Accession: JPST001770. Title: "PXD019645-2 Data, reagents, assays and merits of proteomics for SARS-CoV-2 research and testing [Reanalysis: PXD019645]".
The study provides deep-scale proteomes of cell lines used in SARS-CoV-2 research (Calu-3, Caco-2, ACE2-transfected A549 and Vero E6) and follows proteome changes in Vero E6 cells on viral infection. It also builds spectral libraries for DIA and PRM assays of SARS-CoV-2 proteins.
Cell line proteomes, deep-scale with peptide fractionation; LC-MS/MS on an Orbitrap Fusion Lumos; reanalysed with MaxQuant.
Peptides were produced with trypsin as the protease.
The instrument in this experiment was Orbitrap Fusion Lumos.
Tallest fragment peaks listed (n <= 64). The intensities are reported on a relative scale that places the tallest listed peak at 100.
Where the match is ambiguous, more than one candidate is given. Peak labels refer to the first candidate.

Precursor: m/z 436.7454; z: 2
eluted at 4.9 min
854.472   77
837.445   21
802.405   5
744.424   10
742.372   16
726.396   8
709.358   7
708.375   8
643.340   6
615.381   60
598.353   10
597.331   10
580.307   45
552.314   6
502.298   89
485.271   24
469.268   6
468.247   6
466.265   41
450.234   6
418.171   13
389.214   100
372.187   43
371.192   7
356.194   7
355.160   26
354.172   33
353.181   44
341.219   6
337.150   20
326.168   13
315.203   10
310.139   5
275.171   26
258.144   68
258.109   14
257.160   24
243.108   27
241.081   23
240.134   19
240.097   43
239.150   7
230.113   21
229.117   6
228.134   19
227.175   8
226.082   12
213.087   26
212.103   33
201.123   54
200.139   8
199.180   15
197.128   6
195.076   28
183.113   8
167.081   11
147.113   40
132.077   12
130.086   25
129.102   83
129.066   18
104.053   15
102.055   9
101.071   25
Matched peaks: 101.07 = a1, 102.06 = imm E, 129.10 = y1-H2O, 130.09 = y1-NH3, 147.11 = y1, 199.18 = internal LL-CO, 200.14 = internal LN-CO, 227.18 = internal LL, 228.13 = internal LN, 230.11 = a2, 240.10 = b2-H2O, 241.08 = b2-NH3, 243.11 = internal NQ, 257.16 = y2-H2O, 258.11 = b2, 258.14 = y2-NH3, 275.17 = y2, 341.22 = internal LLN, 353.18 = b3-H2O, 356.19 = internal LNQ, 371.19 = b3, 372.19 = y3-NH3, 389.21 = y3, 466.27 = b4-H2O, 485.27 = y4-NH3, 502.30 = y4, 580.31 = b5-H2O, 598.35 = y5-NH3, 615.38 = y5, 709.36 = b6-NH3, 744.42 = y6
Match: QELLNQK (99%)
Modified residues: none
Calculated mass: 871.4763 Da
Share of listed intensity explained: 64%
Cleavages seen: 6 of 6
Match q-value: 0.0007
Measured neutral mass: 871.476 Da
Order not shown by the fragments: none